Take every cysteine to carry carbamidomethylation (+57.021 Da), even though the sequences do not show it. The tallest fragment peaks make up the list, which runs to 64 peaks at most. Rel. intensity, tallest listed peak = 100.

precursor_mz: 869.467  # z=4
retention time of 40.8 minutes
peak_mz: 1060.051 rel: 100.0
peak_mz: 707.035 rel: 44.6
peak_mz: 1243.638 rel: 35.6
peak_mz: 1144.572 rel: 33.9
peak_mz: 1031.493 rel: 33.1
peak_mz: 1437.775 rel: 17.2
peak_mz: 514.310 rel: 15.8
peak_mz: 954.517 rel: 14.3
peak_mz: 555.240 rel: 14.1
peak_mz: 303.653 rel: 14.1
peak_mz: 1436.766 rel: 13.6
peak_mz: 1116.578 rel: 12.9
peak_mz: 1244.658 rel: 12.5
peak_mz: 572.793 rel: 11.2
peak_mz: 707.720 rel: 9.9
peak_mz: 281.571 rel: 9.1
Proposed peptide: LDQETKTASGIVIPDAAAEKPDQGEVLAIGPGKR
Certainty: 0.60
Marked peaks: y5 (514.31), internal PDAAAE (555.24), b11²⁺ (572.79), y21³⁺ (707.04), b10 (1031.49), y21²⁺ (1060.05), y22²⁺ (1116.58), b11 (1144.57), b12 (1243.64), y14 (1436.77), y14 iso1 (1437.78)

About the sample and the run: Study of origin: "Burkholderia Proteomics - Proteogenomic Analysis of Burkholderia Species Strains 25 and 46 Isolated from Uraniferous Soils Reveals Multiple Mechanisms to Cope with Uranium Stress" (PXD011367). The sample was taken from Burkholderia sp. H5.7(2011). Conditions of this sample: strain: SRS-46; genome: SAMN08567954; material: cells; treatment: untreated (no uranium); dose: 0 µM uranium; time: 1 day; medium: 4 M medium with 0.04% yeast extract. Digestion of the proteins employed trypsin. The mass spectrometer was Q Exactive.